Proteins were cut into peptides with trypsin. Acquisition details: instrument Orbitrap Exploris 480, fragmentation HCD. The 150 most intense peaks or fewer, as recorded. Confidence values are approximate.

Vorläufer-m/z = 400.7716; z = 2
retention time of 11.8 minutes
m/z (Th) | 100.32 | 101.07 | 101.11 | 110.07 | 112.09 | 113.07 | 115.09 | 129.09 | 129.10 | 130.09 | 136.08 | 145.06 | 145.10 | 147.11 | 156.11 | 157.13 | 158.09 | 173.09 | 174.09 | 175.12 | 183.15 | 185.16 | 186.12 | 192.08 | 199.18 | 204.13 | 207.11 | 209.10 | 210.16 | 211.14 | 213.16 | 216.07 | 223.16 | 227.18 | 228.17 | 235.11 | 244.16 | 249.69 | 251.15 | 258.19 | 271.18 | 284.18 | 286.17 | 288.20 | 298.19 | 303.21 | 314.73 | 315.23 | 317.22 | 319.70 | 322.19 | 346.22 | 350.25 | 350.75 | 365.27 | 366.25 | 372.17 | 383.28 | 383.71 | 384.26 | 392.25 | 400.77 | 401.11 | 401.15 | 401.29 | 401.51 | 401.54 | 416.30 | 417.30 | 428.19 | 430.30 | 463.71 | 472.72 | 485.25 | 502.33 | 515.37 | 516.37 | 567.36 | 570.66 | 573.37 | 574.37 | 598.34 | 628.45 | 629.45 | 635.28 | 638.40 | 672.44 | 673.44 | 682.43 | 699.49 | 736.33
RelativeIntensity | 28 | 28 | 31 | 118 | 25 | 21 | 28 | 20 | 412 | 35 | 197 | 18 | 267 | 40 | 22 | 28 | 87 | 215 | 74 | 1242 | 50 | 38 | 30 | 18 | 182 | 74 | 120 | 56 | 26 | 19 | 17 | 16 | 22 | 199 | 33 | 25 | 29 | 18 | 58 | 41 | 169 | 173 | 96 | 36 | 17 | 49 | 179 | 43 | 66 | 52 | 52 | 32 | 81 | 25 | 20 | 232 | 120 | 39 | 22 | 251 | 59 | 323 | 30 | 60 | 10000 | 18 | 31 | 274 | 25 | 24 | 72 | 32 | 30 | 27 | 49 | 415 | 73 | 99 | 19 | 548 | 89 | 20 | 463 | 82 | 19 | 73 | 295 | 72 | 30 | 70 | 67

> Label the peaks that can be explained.
175.12	y1
303.21	y2
416.30	y3
515.37	y4
258.19	y4 2+
628.45	y5
314.73	y5 2+
699.49	y6
350.25	y6 2+
173.09	b2
286.17	b3
158.09	y1-NH3
145.10	a2
392.25	prec-NH3 2+
400.77	prec 2+
185.16	int. LV-CO
213.16	int. LV
101.11	K immonium
112.09	R-NH3 immonium
315.23	y5 2+ M+1
350.75	y6 2+ M+1
417.30	y3 M+1
516.37	y4 M+1
629.45	y5 M+1

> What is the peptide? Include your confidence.
TALVLKR
P(correct): 0.99
Further peaks fit a co-eluting peptide: YAHLIGK, 2+, precursor 401.23. Ions: y1 147.11, y2 204.13, b2 235.11, y3 317.22, b3 372.17, y4 430.30, b4 485.25, y5 567.36, y6 638.40